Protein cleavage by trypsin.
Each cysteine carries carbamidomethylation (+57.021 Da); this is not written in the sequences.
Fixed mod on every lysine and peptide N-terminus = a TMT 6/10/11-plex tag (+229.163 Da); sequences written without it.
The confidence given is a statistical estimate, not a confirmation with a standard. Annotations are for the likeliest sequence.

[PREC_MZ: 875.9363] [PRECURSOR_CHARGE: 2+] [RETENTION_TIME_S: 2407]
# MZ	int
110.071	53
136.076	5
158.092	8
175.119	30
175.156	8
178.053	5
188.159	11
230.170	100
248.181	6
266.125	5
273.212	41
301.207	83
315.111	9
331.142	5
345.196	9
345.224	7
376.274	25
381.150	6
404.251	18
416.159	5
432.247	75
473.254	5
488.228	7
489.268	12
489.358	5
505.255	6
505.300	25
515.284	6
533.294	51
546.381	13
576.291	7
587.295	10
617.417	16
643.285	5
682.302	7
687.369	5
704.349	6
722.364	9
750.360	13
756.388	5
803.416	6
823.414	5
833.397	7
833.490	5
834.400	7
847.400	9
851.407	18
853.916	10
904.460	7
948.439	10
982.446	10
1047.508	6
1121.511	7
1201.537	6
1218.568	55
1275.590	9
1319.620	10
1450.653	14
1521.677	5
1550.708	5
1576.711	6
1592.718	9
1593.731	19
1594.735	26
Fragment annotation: y1 175.12, y3 345.22, y4 505.26, y5 576.29, y6 704.35, y7 803.42, y8 904.46, y10 1121.51, y11 1218.57, y12 1319.62, y13 1450.65, b1 301.21, b2 432.25, b3 533.29, b5 687.37, b6 847.40, b7 948.44, b8 1047.51, y1-NH3 158.09, y4-NH3 488.23, y11-NH3 1201.54, b3-H2O 515.28, a1 273.21, a2 404.25, a3 505.30, int PGC 315.11, int CGL 331.14, int TPGC 416.16, int PGCTVQ 643.29, intact tag 230.17
Match: AMTPGCTVQACGLR - very high, 99%
Chemical formula: C68[13C]4H124N21[15N]O22S3
Precursor mass error: +3.0 ppm
Explained intensity: 63%
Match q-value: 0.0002
Residues the ladder does not order: G12-L13